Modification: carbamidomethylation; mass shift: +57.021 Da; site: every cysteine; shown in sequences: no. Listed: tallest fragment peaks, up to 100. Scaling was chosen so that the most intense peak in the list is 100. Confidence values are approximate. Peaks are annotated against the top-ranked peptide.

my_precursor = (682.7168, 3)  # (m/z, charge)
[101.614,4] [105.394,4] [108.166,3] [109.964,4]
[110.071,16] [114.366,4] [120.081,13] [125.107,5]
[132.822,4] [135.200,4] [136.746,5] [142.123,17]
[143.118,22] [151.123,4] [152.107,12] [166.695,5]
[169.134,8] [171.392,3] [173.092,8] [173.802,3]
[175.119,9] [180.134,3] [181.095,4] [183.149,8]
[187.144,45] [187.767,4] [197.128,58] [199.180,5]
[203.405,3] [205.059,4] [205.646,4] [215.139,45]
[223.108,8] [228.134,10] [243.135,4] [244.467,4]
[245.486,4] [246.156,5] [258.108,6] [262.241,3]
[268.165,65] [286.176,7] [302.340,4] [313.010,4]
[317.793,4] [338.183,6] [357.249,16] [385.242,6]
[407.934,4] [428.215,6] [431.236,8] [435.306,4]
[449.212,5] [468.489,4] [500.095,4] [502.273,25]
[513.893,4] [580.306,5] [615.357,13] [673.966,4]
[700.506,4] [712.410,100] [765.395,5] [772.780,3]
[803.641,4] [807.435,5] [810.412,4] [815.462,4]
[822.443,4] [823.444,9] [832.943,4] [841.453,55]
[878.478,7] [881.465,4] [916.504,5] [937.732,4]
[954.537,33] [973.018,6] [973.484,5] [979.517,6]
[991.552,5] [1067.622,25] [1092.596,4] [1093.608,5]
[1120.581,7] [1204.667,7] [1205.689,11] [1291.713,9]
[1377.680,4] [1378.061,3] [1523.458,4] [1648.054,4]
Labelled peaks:
- 175.119: y1 +R
- 246.156: y2 +A
- 431.236: y4 +NA
- 502.273: y5 +A
- 615.357: y6 +L
- 712.410: y7 +P
- 841.453: y8 +E
- 954.537: y9 +I
- 1067.622: y10 +L
- 1291.713: y12 +SH
- 916.504: y17 2+
- 215.139: b2 +LT
- 286.176: b3 +A
- 385.242: b4 +V
- 979.517: b9
- 1092.596: b10 +L
- 1205.689: b11 +I
- 823.444: y8-H2O
- 822.443: y15-H2O 2+
- 197.128: b2-H2O
- 268.165: b3-H2O
- 187.144: a2
- 357.249: a4
- 173.092: internal TA
- 228.134: internal VQ
- 243.135: internal EI
- 258.108: internal QE
- 338.183: internal ISH
- 428.215: internal AVQE
- 110.071: imm H
- 1093.608: b10 13C
First choice: LTAVQEISHLIEPLANAAR
ID confidence: confident
Other contenders: none in contention
Mods: none; Formula: C90H152N26O28; Calculated monoisotopic mass: 2045.1269 Da; Precursor error: +0.8 ppm; Matched intensity: 66%; From protein: Talin-1 (TLN1, Q9Y490); Taxon: Homo sapiens; Order not fixed by the main ion series: L1-T2, Q5-I7, S8-H9, N16-A17

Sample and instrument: Organism: Homo sapiens. Peptide fragmentation: HCD.